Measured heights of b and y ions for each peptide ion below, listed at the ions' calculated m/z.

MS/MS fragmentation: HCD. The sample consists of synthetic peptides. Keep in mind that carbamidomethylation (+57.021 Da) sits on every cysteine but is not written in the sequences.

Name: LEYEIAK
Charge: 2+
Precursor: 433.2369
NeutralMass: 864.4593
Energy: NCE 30
Mz: [147.11, 218.15, 243.13, 331.23, 406.20, 460.28, 535.24, 623.34, 752.38]
rel: [42, 26, 76, 26, 18, 12, 6, 100, 72]
annotation: ["y1", "y2", "b2", "y3", "b3", "y4", "b4", "y5", "y6"]

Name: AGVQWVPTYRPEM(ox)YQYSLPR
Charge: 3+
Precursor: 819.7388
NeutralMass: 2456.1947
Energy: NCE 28
Mz: [175.12, 228.13, 356.19, 542.27, 641.34, 763.41, 860.41, 908.94, 926.47, 958.47, 1051.51, 1115.54]
rel: [1, 11, 7, 11, 10, 1, 1, 100, 10, 27, 26, 6]
annotation: ["y1", "b3", "b4", "b5", "b6", "y6", "y13^2+", "y14^2+", "y7", "y15^2+", "y16^2+", "y17^2+"]

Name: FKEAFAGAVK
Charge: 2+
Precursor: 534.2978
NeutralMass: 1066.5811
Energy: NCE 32
Mz: [147.11, 246.18, 276.17, 374.24, 405.21, 445.28, 460.76, 476.25, 592.35, 663.38, 751.38, 792.43, 822.41]
rel: [41, 7, 25, 9, 13, 8, 26, 8, 15, 29, 8, 100, 16]
annotation: ["y1", "y2", "b2", "y4", "b3", "y5", "y9^2+", "b4", "y6", "y7", "b7", "y8", "b8"]

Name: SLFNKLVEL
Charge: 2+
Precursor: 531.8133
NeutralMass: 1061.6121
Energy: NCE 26
Mz: [132.10, 201.12, 261.14, 348.19, 352.21, 431.76, 462.23, 466.27, 590.33, 601.39, 703.41, 715.43, 802.48, 862.50, 931.52]
rel: [37, 49, 15, 5, 3, 7, 3, 4, 7, 7, 25, 24, 56, 100, 31]
annotation: ["y1", "b2", "y2", "b3", "b6^2+", "y7^2+", "b4", "b8^2+", "b5", "y5", "b6", "y6", "b7", "y7", "b8"]

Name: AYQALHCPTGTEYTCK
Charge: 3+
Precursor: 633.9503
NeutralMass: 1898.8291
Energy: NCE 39
Mz: [147.11, 235.11, 307.14, 363.17, 408.19, 434.20, 571.25, 677.28, 700.30, 801.34, 844.38, 858.37, 959.41, 1056.47, 1216.50]
rel: [31, 32, 100, 24, 57, 10, 49, 5, 22, 12, 8, 27, 15, 56, 17]
annotation: ["y1", "b2", "y2", "b3", "y3", "b4", "y4", "y11^2+", "y5", "y6", "b7", "y7", "y8", "y9", "y10"]

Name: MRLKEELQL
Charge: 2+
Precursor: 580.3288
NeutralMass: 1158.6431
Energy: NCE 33
Mz: [132.10, 260.16, 288.15, 329.69, 373.24, 380.22, 394.21, 401.23, 436.76, 450.75, 514.78, 529.33, 658.37, 759.42, 787.41, 872.51, 900.50, 1028.56]
rel: [14, 26, 18, 5, 6, 8, 24, 13, 85, 43, 35, 25, 26, 19, 100, 52, 87, 18]
annotation: ["y1", "y2", "b2", "b5^2+", "y3", "y6^2+", "b6^2+", "b3", "y7^2+", "b7^2+", "b8^2+", "b4", "b5", "y6", "b6", "y7", "b7", "b8"]

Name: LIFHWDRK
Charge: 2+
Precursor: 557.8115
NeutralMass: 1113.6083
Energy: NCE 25
Mz: [147.11, 227.18, 303.21, 371.19, 374.24, 418.24, 444.73, 484.76, 501.27, 511.30, 604.32, 697.38, 741.38, 812.41, 888.45, 968.51]
rel: [4, 23, 19, 21, 4, 7, 100, 7, 17, 9, 30, 3, 24, 12, 34, 1]
annotation: ["y1", "b2", "y2", "y5^2+", "b3", "y3", "y6^2+", "b7^2+", "y7^2+", "b4", "y4", "b5", "y5", "b6", "y6", "b7"]

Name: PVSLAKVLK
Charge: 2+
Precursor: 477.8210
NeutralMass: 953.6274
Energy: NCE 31
Mz: [147.11, 197.13, 260.20, 284.16, 336.24, 348.23, 359.27, 379.76, 397.24, 404.77, 429.29, 468.28, 487.36, 558.40, 596.38, 671.48, 695.45, 758.51, 808.53, 857.58]
rel: [11, 34, 7, 10, 1, 1, 6, 4, 3, 1, 3, 3, 6, 12, 3, 9, 5, 100, 4, 25]
annotation: ["y1", "b2", "y2", "b3", "y6^2+", "b7^2+", "y3", "y7^2+", "b4", "b8^2+", "y8^2+", "b5", "y4", "y5", "b6", "y6", "b7", "y7", "b8", "y8"]

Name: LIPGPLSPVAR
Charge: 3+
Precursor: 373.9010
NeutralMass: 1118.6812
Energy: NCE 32
Mz: [175.12, 227.18, 345.22, 447.26, 503.81, 893.52]
rel: [31, 24, 88, 100, 24, 31]
annotation: ["y1", "b2", "y3", "y9^2+", "y10^2+", "y9"]

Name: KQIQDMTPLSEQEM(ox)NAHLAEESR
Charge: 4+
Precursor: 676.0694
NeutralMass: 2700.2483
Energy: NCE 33
Mz: [175.12, 257.16, 262.15, 370.24, 391.19, 421.21, 423.21, 471.74, 498.30, 513.75, 520.24, 591.27, 613.33, 619.62, 651.79, 700.35, 704.36, 715.82, 744.37, 780.34, 823.86, 841.42, 845.42, 880.40, 912.45, 928.93, 1026.50, 1055.56]
rel: [61, 9, 60, 17, 36, 7, 42, 7, 18, 10, 30, 87, 85, 59, 23, 8, 76, 22, 50, 21, 100, 64, 91, 25, 27, 48, 23, 11]
annotation: ["y1", "b2", "y2", "b3", "y3", "y7^2+", "b7^2+", "b8^2+", "b4", "y9^2+", "y4", "y5", "b5", "y16^3+", "y11^2+", "b12^2+", "y6", "y12^2+", "b6", "y13^2+", "y14^2+", "y7", "b7", "y15^2+", "y8", "y16^2+", "y9", "b9"]

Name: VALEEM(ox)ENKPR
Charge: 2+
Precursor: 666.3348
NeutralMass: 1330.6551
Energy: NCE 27
Mz: [171.11, 175.12, 272.17, 284.20, 395.70, 400.27, 413.24, 460.22, 514.31, 524.74, 542.28, 581.28, 616.80, 643.35, 689.32, 790.39, 818.36, 919.43, 1048.47, 1060.50, 1161.56, 1232.59]
rel: [35, 4, 46, 16, 2, 6, 8, 13, 11, 22, 5, 100, 61, 11, 4, 16, 5, 34, 35, 7, 18, 3]
annotation: ["b2", "y1", "y2", "b3", "y6^2+", "y3", "b4", "y7^2+", "y4", "y8^2+", "b5", "y9^2+", "y10^2+", "y5", "b6", "y6", "b7", "y7", "y8", "b9", "y9", "y10"]

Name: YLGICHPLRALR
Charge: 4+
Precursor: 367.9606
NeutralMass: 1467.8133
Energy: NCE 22
Mz: [175.12, 242.50, 277.15, 288.18, 314.72, 334.18, 341.53, 363.24, 372.68, 379.22, 398.23, 431.77, 435.92, 511.79, 568.33, 596.84]
rel: [2, 1, 7, 1, 1, 1, 15, 23, 1, 8, 100, 25, 38, 83, 8, 30]
annotation: ["y1", "y6^3+", "b2", "y7^3+", "y5^2+", "b3", "y8^3+", "y6^2+", "b6^2+", "y9^3+", "y10^3+", "y7^2+", "y11^3+", "y8^2+", "y9^2+", "y10^2+"]

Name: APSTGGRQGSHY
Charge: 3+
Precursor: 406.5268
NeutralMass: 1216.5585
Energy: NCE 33
Mz: [169.10, 182.08, 319.14, 402.69, 431.20, 463.19, 481.73, 525.24, 573.77, 861.40, 962.44, 1049.48]
rel: [12, 13, 21, 10, 18, 3, 32, 100, 7, 24, 8, 10]
annotation: ["b2", "y1", "y2", "y7^2+", "y8^2+", "y4", "y9^2+", "y10^2+", "y11^2+", "y8", "y9", "y10"]